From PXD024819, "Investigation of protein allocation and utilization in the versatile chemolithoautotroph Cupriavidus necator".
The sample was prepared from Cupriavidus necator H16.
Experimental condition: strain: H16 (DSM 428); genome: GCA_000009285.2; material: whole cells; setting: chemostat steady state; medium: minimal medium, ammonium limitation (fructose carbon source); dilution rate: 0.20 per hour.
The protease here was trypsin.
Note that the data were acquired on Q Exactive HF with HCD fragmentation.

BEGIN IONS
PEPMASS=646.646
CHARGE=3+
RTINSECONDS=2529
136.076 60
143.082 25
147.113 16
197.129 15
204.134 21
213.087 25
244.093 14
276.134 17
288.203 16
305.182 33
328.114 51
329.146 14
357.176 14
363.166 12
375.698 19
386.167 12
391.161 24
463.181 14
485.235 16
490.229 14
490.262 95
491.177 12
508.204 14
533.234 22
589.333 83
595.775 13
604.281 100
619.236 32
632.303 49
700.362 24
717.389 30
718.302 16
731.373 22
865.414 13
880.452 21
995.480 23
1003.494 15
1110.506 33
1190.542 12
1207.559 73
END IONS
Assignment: AAVDAGFVPN[+0.9840]DYQVGQTGK
Confidence in the match: almost certain
Modifications: deamidation on N10 | Formula: C85H128N22O30 | Monoisotopic mass: 1936.9167 Da | Explained intensity: 85% | Observed mass: 1936.916 Da
Interpreted peaks: 147.113 [y1+]; 204.134 [y2+]; 305.182 [y3+]; 490.262 [y5+]; 589.333 [y6+]; 717.389 [y7+]; 880.452 [y8+]; 995.480 [y9+]; 1110.506 [y10+]; 1207.559 [y11+]; 604.281 [y11++]; 143.082 [b2+]; 357.176 [b4+]; 485.235 [b6+]; 632.303 [b7+]; 731.373 [b8+]; 700.362 [y7-NH3+]; 1190.542 [y11-NH3+]; 595.775 [y11-NH3++]; 197.129 [int VP]; 213.087 [int PN[+0.9840]]; 244.093 [int DAG]; 276.134 [int AGF]; 328.114 [int PN[+0.9840]D]; 391.161 [int DAGF]; 491.177 [int PN[+0.9840]DY]; 619.236 [int PN[+0.9840]DYQ]; 718.302 [int PN[+0.9840]DYQV]; 136.076 [imm Y]